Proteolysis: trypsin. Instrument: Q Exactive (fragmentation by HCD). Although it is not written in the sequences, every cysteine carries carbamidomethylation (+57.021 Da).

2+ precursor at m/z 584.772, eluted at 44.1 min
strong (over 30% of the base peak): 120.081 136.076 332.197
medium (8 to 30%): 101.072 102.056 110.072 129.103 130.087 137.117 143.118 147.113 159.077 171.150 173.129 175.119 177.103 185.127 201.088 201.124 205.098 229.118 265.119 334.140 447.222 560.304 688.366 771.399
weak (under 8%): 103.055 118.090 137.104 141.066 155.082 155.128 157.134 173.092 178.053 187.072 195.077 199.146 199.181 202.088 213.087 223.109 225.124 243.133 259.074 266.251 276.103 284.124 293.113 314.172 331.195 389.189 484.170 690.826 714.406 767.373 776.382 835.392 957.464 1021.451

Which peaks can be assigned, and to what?
Q immonium at 101.07 | E immonium at 102.06 | F immonium at 120.08 | a2 at 177.10 | y1 at 185.13 | b2 at 205.10 | y2 at 332.20 | b3 at 334.14 | y3 at 447.22 | y4 at 560.30 | y5 at 688.37 | y6-CH4SO at 771.40 | y6 at 835.39 | y8-CH4SO at 957.46 | y8 at 1021.45

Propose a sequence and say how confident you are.
FGEM(+15.99)QLDFR(+10.01) - almost certain

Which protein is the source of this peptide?
Dolichyl-diphosphooligosaccharide--protein glycosyltransferase subunit STT3B (STT3B, Q8TCJ2, Homo sapiens), residues 725 to 733.